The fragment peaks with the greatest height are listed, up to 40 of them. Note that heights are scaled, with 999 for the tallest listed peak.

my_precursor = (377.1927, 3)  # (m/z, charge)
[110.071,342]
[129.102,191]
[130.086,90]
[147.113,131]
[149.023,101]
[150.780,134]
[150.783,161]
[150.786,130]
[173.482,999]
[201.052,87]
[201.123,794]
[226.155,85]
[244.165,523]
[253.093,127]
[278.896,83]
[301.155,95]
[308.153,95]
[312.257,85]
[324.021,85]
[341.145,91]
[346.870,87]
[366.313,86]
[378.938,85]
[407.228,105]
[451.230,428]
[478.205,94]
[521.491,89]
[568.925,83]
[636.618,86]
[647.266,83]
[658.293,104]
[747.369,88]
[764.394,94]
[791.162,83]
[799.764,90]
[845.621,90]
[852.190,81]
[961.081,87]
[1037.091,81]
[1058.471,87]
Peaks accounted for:
| m/z | ion |
|---|---|
| 147.11 | y1 +K |
| 244.17 | y2 +P |
| 407.23 | y3 +Y |
| 764.39 | y6 +DKN |
| 451.23 | y7++ +H |
| 301.16 | y7+++ |
| 129.10 | y1-H2O |
| 130.09 | y1-NH3 |
| 226.16 | y2-H2O |
| 747.37 | y6-NH3 |
| 201.12 | a2 |
| 110.07 | immonium H |
Best match: DIHDKNYPK, 0.99
Formula: C50H76N14O16; Calculated mass: 1128.5564 Da; Explained intensity: 45%; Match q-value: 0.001; Species: Chlamydomonas reinhardtii

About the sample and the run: The specimen is from Chlamydomonas reinhardtii. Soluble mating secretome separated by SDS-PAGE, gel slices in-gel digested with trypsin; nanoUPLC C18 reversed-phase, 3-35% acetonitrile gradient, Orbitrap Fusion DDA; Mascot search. Recorded for this sample: material: soluble secretome of mating gametes; extract: SDS-PAGE gel slice, tryptic digest. The protease here was trypsin. Fragmentation: HCD; instrument: Orbitrap Fusion.